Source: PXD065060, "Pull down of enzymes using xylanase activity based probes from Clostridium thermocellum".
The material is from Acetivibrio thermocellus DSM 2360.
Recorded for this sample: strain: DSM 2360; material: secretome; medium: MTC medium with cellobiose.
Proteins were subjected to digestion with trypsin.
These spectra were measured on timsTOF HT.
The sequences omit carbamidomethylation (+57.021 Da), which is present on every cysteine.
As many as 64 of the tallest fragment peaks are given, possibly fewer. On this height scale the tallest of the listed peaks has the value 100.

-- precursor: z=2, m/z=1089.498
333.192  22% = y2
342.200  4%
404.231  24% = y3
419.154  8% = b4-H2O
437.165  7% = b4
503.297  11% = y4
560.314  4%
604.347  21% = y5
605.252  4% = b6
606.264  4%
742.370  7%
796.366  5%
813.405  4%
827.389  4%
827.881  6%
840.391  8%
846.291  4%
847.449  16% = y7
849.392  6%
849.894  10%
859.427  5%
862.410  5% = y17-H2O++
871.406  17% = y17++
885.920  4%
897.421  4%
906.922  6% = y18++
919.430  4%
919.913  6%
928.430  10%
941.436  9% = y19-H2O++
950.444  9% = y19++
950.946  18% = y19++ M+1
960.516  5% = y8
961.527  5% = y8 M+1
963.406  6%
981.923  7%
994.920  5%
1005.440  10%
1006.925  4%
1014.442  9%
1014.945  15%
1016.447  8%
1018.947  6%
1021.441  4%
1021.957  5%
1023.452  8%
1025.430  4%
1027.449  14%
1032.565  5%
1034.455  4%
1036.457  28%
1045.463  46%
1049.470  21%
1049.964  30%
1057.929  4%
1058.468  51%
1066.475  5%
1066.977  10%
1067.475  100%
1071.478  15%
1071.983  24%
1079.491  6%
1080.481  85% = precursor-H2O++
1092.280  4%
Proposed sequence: YDSAPATDGSGTALGWTVAWK and an aluminium ion in place of three protons (+23.958 Da), position not fixed by the fragments - 0.90
Source protein: Streptavidin (P22629)
Location: 84-104
Taxon: Streptomyces avidinii
Neutral mass: 2176.981 Da